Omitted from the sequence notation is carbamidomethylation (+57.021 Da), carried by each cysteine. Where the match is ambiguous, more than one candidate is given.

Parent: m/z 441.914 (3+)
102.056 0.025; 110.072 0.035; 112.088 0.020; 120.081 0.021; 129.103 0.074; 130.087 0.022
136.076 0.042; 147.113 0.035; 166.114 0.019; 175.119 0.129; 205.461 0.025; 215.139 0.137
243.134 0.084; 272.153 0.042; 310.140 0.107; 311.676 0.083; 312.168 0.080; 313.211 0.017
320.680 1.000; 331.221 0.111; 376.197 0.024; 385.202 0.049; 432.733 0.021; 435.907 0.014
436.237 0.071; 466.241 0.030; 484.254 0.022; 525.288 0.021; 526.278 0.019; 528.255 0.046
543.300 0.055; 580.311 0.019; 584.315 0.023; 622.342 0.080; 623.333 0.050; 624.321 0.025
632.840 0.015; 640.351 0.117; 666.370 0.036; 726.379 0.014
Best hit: no confident match
Observed mass: 1322.720 Da

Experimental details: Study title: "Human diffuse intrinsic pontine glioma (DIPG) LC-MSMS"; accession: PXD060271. Organism of origin: Homo sapiens. Sample details: material: cells; extract: anti-Flag immunoprecipitation. The peptides come from proteins digested with trypsin. For these measurements the instrument was Q Exactive HF and fragmentation was done by HCD.